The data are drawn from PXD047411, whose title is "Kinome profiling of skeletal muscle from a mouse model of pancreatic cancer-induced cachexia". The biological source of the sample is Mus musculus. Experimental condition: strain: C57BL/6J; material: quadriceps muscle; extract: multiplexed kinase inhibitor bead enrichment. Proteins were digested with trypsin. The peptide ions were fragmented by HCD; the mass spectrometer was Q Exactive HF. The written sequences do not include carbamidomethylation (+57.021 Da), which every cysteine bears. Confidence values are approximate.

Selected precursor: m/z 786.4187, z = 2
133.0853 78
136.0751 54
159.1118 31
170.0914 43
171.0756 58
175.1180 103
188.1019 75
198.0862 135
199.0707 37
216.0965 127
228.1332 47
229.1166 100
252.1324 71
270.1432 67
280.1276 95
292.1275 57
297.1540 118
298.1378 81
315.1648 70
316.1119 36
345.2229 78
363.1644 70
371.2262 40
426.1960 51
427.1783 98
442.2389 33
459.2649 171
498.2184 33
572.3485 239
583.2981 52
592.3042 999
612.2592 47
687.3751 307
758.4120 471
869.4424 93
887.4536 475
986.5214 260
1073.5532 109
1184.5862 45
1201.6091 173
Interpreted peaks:
175.1180  y1
345.2229  y3
459.2649  y4
572.3485  y5
687.3751  y6
758.4120  y7
887.4536  y8
986.5214  y9
1073.5532  y10
1201.6091  y11
442.2389  y4-NH3
869.4424  y8-H2O
1184.5862  y11-NH3
592.3042  y11-H2O++
188.1019  internal QS-CO
198.0862  internal QS-H2O
216.0965  internal QS
228.1332  internal IN
229.1166  internal VE
297.1540  internal QSV-H2O
315.1648  internal QSV
316.1119  internal EAD
First choice: TLRQSVEADINGLR
Confidence: 90%
Other contenders: nothing close
Mods: none
Formula: C65H114N22O23
Mass error: -12.6 ppm
Explained intensity: 80%
Bond coverage: 10 of 13
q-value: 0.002
Precursor neutral mass: 1570.823 Da
Termini: one end was not made by the enzyme
Order not fixed by the main ion series: T1-R3, G12-L13